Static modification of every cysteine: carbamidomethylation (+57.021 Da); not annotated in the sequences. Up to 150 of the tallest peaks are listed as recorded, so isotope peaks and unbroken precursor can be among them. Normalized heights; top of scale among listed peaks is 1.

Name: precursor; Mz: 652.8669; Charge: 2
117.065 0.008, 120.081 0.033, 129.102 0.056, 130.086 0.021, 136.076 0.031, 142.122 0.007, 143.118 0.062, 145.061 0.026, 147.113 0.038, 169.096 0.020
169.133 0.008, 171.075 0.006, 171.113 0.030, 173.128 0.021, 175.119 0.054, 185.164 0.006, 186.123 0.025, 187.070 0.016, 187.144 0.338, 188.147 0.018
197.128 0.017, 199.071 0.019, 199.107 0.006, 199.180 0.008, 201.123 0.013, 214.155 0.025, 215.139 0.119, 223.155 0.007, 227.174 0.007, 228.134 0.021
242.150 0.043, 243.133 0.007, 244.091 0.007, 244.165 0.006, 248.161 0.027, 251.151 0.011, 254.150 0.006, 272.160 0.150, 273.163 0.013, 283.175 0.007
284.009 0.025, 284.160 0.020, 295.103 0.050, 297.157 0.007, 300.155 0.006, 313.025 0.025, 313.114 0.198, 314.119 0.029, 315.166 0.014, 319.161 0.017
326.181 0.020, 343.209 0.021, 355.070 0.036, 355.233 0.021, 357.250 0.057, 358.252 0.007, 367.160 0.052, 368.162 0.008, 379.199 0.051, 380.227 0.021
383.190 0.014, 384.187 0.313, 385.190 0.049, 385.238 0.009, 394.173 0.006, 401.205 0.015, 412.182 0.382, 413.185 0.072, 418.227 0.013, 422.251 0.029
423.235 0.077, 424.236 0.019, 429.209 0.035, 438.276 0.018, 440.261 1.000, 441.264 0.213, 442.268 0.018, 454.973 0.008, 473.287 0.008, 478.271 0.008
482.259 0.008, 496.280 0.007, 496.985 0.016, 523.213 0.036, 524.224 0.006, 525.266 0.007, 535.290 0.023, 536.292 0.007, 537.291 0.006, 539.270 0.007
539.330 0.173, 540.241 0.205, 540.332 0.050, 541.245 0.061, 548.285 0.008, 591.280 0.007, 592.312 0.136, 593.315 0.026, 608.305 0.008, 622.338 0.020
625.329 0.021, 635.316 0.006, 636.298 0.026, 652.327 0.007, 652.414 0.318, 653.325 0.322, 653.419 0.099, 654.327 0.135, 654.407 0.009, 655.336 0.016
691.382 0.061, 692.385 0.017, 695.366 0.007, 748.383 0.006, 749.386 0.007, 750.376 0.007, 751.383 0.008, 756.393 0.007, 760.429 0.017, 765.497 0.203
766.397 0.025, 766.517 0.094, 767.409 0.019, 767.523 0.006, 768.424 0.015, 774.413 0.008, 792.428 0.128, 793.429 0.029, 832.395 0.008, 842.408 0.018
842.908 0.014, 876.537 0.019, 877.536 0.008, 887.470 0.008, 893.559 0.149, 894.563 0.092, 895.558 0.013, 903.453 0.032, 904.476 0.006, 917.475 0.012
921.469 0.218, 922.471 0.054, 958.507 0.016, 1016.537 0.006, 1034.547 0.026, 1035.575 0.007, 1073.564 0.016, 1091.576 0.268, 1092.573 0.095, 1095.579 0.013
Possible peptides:
#1 [Gln->pyro-Glu]-QSNVQILVPPAR (99%)
Modified residues: cyclisation to pyroglutamate on the N-terminus
Formula: C58H97N17O17
Monoisotopic mass: 1303.7248 Da
Matched intensity: 49%
Protein match: POZ-, AT hook-, and zinc finger-containing protein 1 (PATZ1, Q9HBE1)
Order not fixed by the main ion series: Q1-S2, P10-A11
Fragment assignments:
- y4, 440.261
- b4, 412.182
- a4, 384.187
- y4 13C, 441.264
- b5, 540.241
- y7, 765.497
- b3, 313.114
- y5, 539.330
- y8, 893.559
- y8 13C, 894.563
- y4-NH3, 423.235
- b4 13C, 413.185
- b5 13C, 541.245
- y1, 175.119
- b3-H2O, 295.103
- y5 13C, 540.332
- a4 13C, 385.190
- QI internal, 242.150
- b5-NH3, 523.213
- SNVQ internal, 429.209
- y4-H2O, 422.251
- b3 13C, 314.119
- b6-NH3, 636.298
- QI-CO internal, 214.155
- VQ internal, 228.134
- y3, 343.209
- QIL internal, 355.233
- y3-NH3, 326.181
- PA internal, 169.096
- b2, 199.071
- y8-NH3, 876.537
- y4-NH3 13C, 424.236
- y4 13C2, 442.268
- VP internal, 197.128
- y8 13C2, 895.558
- IL-CO internal, 199.180
- y8-NH3 13C, 877.536
- VP-CO internal, 169.133
- IL internal, 227.174
- b7-NH3, 749.386
- a2, 171.075
- b4-H2O, 394.173
- b6-H2O, 635.316

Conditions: Sample species: Homo sapiens. Digest: trypsin. Fragmentation method: HCD.